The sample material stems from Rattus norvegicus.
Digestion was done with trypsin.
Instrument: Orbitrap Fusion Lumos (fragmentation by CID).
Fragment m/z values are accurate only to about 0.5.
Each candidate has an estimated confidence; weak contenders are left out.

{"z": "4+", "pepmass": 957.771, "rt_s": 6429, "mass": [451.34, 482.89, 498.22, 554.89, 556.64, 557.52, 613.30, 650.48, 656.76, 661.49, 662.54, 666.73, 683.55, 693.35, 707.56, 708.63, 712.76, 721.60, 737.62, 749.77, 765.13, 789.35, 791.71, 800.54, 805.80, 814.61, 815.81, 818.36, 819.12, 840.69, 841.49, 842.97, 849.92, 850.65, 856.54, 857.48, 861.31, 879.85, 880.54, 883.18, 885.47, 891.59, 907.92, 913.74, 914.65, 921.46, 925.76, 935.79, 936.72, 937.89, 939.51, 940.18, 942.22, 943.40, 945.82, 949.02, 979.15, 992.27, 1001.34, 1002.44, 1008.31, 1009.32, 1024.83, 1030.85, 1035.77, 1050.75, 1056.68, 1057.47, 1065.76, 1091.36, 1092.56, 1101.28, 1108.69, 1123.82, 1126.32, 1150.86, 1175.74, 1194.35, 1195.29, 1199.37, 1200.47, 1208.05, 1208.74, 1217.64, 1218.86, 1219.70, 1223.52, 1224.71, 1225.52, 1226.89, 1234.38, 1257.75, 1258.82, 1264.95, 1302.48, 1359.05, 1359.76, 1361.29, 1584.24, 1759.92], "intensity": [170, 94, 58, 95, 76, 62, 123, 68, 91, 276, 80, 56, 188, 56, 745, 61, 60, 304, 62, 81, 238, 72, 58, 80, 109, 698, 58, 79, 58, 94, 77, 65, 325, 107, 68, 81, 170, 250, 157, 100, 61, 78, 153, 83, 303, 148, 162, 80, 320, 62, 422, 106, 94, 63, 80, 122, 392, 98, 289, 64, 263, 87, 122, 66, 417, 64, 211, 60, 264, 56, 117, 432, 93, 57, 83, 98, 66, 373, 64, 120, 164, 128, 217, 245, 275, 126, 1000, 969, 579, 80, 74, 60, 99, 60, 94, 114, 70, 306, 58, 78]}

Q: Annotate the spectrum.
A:
- 451.34: y1 +K[+304.2071]
- 661.49: y3 +PL
- 789.35: y4 +Q
- 650.48: y8++
- 707.56: y9++ +N
- 765.13: y10++ +D
- 879.85: y12++ +MV
- 1001.34: y14++ +EL
- 1065.76: y15++ +E
- 1194.35: y18++ +GEA
- 1258.82: y19++ +E
- 1302.48: y20++ +S
- 1359.05: y21++ +N
- 737.62: b1 +[+304.2071]-K[+304.2071]
- 850.65: b2 +L
- 482.89: b3++ +N
- 556.64: b4++ +F
- 613.30: b5++ +N
- 721.60: b7++ +SE
- 849.92: b10++ +GEA
- 914.65: b11++ +E
- 979.15: b12++ +E
- 1035.77: b13++ +L
- 1150.86: b15++ +MV
- 1208.05: b16++ +D
- 1584.24: b22++
- 939.51: y6-H2O
- 992.27: y14-H2O++
- 1199.37: b16-H2O++
- 814.61: b9++ or y11++
- 936.72: y13++ or a3
- 1056.68: y15-H2O++ or b22+++
- 1101.28: y16++ or b14++
- 662.54: y3 isotope

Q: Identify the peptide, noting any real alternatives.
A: [+304.2071]-K[+304.2071]LNFNSEGEAEELMVDNWRPAQPLK[+304.2071] (prob. 0.99)